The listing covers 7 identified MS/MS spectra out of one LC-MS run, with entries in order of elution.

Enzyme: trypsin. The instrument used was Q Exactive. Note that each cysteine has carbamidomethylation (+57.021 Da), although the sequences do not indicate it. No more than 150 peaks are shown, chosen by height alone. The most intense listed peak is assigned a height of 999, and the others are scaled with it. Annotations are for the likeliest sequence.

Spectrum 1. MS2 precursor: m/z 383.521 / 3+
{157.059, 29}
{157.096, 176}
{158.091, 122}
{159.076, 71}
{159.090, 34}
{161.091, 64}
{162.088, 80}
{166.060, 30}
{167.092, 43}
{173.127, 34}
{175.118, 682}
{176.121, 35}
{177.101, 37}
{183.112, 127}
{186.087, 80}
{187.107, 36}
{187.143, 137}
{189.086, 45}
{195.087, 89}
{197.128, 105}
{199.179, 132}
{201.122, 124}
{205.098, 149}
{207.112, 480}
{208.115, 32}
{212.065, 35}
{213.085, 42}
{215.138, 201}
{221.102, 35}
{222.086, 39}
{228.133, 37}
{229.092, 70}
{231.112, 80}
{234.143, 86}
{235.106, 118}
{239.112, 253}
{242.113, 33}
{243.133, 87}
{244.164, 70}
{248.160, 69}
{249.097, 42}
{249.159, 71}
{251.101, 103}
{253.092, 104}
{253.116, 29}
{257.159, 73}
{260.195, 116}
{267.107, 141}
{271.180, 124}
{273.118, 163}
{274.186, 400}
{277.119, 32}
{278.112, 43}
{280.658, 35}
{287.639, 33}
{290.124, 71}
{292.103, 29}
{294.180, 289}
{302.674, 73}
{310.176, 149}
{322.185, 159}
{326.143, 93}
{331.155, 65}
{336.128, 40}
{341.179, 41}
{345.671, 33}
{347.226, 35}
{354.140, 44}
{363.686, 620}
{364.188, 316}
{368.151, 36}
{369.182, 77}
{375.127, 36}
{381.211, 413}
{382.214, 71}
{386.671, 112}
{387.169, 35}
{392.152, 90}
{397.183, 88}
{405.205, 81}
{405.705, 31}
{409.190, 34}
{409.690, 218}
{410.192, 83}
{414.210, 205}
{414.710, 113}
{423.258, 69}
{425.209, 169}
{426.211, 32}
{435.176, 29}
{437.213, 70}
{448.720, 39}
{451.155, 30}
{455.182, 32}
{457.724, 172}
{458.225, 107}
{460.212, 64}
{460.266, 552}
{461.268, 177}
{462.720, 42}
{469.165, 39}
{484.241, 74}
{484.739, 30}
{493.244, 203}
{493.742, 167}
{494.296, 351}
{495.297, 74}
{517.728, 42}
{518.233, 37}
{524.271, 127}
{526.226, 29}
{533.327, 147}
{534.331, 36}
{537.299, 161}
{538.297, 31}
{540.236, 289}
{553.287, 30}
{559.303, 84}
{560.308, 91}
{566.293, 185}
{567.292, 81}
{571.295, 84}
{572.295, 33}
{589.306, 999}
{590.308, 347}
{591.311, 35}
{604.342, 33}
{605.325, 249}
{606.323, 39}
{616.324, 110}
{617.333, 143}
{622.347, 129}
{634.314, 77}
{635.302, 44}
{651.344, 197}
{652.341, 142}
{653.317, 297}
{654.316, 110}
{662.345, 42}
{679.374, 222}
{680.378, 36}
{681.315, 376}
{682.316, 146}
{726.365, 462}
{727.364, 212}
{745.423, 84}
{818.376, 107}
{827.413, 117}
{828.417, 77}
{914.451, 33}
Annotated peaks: y1-NH3 158.091, imm W 159.090, y1 175.118, y1 iso1 176.121, a2 207.112, a2 iso1 208.115, b2 235.106, y2-NH3 257.159, y2 274.186, internal-STH 326.143, y5++ 363.686, y5++ iso1 364.188, internal-ASTH 397.183, y6-H2O++ 405.205, y6-H2O++ iso1 405.705, y6++ 414.210, y6++ iso1 414.710, y7-H2O++ 448.720, y7++ 457.724, y7++ iso1 458.225, y3 460.266, y3 iso1 461.268, y8-H2O++ 484.241, y8-H2O++ iso1 484.739, y8++ 493.244, y8++ iso1 493.742, y4-H2O 571.295, y4-H2O iso1 572.295, y4 589.306, y4 iso1 590.308, y4 iso2 591.311, y5 726.365, y5 iso1 727.364, y6 827.413, y6 iso1 828.417, y7 914.451
Top candidate: YASTHEWVR (99%)
Residues whose order the peaks leave open: none

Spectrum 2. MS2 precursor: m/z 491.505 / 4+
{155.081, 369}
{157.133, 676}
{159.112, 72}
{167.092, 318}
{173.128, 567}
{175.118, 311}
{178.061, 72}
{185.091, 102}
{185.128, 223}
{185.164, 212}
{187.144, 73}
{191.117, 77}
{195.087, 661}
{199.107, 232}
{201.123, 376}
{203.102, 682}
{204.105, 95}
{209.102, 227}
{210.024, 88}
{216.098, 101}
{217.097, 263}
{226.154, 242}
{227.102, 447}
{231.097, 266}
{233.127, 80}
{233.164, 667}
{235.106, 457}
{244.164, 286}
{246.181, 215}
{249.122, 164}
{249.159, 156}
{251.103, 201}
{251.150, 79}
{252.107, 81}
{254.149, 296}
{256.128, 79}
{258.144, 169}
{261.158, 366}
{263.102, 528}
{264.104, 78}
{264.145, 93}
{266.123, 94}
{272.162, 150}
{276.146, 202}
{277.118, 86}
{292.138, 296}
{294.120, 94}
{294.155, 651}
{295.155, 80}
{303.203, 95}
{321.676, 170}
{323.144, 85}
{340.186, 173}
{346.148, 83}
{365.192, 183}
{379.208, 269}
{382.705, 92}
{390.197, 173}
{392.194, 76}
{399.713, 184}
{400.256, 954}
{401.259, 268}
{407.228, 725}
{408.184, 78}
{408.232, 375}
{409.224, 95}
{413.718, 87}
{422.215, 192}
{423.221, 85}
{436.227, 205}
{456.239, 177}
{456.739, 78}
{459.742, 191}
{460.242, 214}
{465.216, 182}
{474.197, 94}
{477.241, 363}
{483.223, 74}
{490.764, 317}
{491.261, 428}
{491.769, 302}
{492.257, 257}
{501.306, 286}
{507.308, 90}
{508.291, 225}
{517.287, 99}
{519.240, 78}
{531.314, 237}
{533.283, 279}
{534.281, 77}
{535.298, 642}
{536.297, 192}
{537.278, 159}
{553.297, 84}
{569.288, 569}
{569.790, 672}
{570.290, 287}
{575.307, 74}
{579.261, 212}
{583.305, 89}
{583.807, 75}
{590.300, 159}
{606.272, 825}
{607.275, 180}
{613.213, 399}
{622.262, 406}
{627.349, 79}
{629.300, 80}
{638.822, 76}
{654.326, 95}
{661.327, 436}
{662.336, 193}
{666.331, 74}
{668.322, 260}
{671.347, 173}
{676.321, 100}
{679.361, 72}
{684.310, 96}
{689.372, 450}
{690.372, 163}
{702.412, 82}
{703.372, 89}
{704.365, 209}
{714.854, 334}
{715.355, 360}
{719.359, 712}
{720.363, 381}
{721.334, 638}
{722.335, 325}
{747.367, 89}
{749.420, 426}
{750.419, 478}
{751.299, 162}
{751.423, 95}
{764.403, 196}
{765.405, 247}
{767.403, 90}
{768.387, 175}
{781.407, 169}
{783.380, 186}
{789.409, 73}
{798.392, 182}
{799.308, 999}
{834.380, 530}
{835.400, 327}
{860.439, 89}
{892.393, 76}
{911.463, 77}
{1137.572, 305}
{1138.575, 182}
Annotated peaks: y2 246.181, internal-PGV 254.149, internal-TPG 256.128, internal-GHA 266.123, b9+++ 276.146, internal-PGH 292.138, b3 294.155, b3 iso1 295.155, y3 303.203, internal-GHAG 323.144, internal-PEL 340.186, b4 365.192, internal-HAGL 379.208, y4 400.256, y4 iso1 401.259, b9++ 413.718, b5 422.215, b5 iso1 423.221, y8++ 456.239, y8++ iso1 456.739, y5 501.306, b6-H2O 517.287, b6 535.298, b6 iso1 536.297, y10++ 569.288, y10++ iso1 569.790, y10++ iso2 570.290, b12++ 583.305, b12++ iso1 583.807, y11-NH3++ 629.300, y6 661.327, y6 iso1 662.336, y12++ 666.331, b8 689.372, b8 iso1 690.372, y13++ 714.854, y13++ iso1 715.355, y7 798.392, y8 911.463, y10 1137.572, y10 iso1 1138.575
Top candidate: VGHAGLPGHPELHCTPGVK (99%)
Residues whose order the peaks leave open: V1-H3, P10-E11, V18-K19

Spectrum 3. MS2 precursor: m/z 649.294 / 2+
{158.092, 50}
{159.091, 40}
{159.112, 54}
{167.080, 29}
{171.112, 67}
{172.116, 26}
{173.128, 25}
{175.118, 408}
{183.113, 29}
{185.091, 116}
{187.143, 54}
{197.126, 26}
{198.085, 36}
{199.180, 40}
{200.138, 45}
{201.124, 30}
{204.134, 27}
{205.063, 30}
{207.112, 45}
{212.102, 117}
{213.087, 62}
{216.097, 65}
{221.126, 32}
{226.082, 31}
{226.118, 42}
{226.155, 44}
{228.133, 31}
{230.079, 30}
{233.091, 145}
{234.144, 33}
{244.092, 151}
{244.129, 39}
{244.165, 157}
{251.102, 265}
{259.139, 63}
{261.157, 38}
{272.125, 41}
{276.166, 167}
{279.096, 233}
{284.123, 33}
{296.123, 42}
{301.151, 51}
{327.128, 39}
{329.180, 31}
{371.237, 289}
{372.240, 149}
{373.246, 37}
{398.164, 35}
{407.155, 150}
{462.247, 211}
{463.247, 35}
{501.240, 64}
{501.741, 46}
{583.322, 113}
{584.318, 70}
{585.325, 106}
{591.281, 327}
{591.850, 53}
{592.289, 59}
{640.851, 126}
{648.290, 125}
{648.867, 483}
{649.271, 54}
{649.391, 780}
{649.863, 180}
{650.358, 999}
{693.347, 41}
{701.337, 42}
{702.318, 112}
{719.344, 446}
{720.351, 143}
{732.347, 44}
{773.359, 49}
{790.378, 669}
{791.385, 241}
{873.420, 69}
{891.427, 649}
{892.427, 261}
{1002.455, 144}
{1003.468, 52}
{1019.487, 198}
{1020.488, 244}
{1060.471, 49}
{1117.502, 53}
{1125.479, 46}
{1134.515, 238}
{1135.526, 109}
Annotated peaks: y1-NH3 158.092, y1 175.118, internal-GM(ox) 205.063, internal-DQ-CO 216.097, internal-DQ 244.092, a2 251.102, b2 279.096, b3 407.155, y9-H2O++ 501.240, y9-H2O++ iso1 501.741, b5 591.281, b5 iso1 592.289, b6 719.344, b6 iso1 720.351, b7 790.378, b7 iso1 791.385, y8-H2O 873.420, y8 891.427, y8 iso1 892.427, y9-NH3 1002.455, y9 1019.487, y9 iso1 1020.488, y10-NH3 1117.502, y10 1134.515, y10 iso1 1135.526
Top candidate: YDQALQAGM(ox)ER (95%)
Residues whose order the peaks leave open: A4-L5, G8-E10

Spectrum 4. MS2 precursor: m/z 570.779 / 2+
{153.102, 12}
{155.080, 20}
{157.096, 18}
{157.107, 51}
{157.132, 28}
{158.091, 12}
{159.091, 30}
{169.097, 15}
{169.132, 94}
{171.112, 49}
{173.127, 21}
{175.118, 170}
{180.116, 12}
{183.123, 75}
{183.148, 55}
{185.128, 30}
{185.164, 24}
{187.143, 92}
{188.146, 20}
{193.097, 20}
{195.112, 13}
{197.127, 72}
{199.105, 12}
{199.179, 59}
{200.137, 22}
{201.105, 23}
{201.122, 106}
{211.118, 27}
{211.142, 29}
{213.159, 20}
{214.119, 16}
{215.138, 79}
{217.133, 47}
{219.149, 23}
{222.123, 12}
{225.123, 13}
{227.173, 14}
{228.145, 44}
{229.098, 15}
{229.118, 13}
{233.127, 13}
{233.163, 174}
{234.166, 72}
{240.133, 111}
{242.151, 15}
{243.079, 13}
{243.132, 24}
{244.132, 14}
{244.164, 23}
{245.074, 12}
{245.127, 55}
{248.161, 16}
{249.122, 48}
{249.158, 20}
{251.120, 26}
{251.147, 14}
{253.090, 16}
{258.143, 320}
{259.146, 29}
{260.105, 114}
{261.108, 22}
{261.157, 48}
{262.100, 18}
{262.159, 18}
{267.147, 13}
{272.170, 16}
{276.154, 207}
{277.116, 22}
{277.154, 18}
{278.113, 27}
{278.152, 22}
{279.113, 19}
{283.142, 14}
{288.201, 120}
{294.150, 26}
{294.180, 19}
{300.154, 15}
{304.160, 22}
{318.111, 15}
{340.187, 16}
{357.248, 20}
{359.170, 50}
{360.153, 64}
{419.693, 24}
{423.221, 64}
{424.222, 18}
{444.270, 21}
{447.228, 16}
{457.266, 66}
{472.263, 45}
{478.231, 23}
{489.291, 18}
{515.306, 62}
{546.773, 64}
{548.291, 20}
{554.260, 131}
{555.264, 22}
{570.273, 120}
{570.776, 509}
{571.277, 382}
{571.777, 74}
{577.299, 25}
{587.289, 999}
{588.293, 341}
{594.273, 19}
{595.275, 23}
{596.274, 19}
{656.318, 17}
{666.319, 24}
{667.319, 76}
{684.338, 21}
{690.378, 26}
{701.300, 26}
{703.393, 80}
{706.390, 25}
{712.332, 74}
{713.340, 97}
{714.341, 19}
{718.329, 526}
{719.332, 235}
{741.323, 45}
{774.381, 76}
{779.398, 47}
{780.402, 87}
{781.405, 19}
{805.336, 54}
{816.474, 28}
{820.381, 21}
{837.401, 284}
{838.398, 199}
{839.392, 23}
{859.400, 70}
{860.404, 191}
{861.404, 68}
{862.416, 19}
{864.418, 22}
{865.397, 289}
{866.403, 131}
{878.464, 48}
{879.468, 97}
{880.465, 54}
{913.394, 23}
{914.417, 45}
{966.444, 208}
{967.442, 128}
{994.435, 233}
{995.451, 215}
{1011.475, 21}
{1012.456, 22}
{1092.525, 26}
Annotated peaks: internal-AP 169.097, b2-NH3 211.118, internal-PF-CO 217.133, b2 228.145, internal-PF 245.127, internal-FE-CO 249.122, internal-MF-CO 251.120, y2-H2O 258.143, y2-H2O iso1 259.146, y2 276.154, internal-FE 277.116, y2 iso1 277.154, internal-MF 279.113, b5++ 294.150, internal-PFD 360.153, y3 423.221, y3 iso1 424.222, a4 444.270, b4 472.263, y4 554.260, y4 iso1 555.264, prec++ 570.776, prec++ iso1 571.277, prec++ iso2 571.777, b5 587.289, b5 iso1 588.293, b6-NH3 701.300, b6 718.329, b6 iso1 719.332, a7 837.401, a7 iso1 838.398, b7 865.397, b7 iso1 866.403, a8 966.444, a8 iso1 967.442, b8 994.435
Top candidate: RAPFDMFEK (98%)
Residues whose order the peaks leave open: R1-A2, P3-F4

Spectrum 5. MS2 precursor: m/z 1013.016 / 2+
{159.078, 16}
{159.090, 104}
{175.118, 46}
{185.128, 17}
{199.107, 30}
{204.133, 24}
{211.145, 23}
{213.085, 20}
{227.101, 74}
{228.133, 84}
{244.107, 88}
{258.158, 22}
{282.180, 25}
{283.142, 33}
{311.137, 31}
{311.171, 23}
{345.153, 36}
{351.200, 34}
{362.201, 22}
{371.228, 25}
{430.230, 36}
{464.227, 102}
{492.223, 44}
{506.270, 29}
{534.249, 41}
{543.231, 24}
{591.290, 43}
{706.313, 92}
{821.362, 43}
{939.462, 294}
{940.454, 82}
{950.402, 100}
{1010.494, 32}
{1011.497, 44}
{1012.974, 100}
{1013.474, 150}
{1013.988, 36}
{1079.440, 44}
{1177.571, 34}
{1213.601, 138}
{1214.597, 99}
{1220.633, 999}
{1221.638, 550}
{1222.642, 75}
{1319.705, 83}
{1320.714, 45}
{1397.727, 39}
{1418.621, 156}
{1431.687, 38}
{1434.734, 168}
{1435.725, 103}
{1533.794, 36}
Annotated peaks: internal-TG 159.078, imm W 159.090, y1 175.118, internal-LA 185.128, internal-PL 211.145, internal-GVA 228.133, internal-GW 244.107, internal-PLA 282.180, internal-TGW 345.153, a4 464.227, b4 492.223, b5 591.290, b6 706.313, y9 939.462, y10 1010.494, y12 1220.633, y12 iso1 1221.638, y12 iso2 1222.642, y13 1319.705, y13 iso1 1320.714, y14 1434.734, y14 iso1 1435.725, y15 1533.794
Top candidate: FTGWVDVPLAPSGVAESHR (90%)
Residues whose order the peaks leave open: F1-W4, P8-L9, P11-H18

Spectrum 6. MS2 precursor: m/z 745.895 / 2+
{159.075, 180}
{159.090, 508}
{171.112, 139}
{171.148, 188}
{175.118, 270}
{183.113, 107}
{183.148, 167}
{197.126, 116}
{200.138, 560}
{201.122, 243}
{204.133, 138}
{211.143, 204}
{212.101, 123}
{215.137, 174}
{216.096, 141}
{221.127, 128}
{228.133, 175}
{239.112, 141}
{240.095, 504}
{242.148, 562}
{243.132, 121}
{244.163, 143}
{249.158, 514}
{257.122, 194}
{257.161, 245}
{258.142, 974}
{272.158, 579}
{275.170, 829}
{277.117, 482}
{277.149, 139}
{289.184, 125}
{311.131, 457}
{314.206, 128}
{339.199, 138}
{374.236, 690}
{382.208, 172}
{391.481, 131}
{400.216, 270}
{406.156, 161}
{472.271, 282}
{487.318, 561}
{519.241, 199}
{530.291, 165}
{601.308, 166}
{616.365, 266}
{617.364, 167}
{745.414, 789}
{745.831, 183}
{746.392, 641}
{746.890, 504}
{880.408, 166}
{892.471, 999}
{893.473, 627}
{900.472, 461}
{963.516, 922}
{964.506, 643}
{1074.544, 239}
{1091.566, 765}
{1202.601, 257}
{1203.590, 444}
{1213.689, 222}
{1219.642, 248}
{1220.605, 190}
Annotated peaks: b2 159.075, internal-GI 171.112, internal-VQ-CO 200.138, internal-EL-CO 215.137, internal-VQ 228.133, internal-IQ 242.148, internal-EL 243.132, a3 244.163, internal-QQ 257.122, y2-H2O 257.161, y2-NH3 258.142, b3 272.158, y2 275.170, internal-FE 277.117, y3 374.236, b4-H2O 382.208, b4 400.216, internal-FEE 406.156, y4 487.318, internal-FEEL 519.241, y10-H2O++ 601.308, y5 616.365, y5 iso1 617.364, y7 892.471, y7 iso1 893.473, y8 963.516, y9-NH3 1074.544, y9 1091.566, y10-NH3 1202.601
Top candidate: TGIQQAFEELVQK (99%)
Residues whose order the peaks leave open: T1-G2, F7-E8, Q12-K13

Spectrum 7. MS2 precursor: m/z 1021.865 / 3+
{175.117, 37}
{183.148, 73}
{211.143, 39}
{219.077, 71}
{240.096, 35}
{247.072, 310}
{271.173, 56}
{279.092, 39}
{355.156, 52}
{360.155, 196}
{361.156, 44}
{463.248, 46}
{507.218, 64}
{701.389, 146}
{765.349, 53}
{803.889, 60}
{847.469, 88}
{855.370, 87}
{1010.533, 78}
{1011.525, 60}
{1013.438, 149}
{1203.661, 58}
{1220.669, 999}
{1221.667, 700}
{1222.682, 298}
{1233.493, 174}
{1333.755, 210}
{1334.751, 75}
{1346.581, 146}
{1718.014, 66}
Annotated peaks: y1 175.117, internal-LP-CO 183.148, internal-LP 211.143, a2 219.077, b2 247.072, y2-NH3 271.173, internal-PEQ 355.156, b3 360.155, b3 iso1 361.156, b4 507.218, y7 847.469, y8 1010.533, y10 1220.669, y10 iso1 1221.667, b10 1233.493, y11 1333.755, y11 iso1 1334.751, b11 1346.581
Top candidate: DMIFEQDPEQILSAILPLYFNGQILR (90%)
Residues whose order the peaks leave open: D1-M2, E5-Q10, L12-I15, P17-L18, F20-L25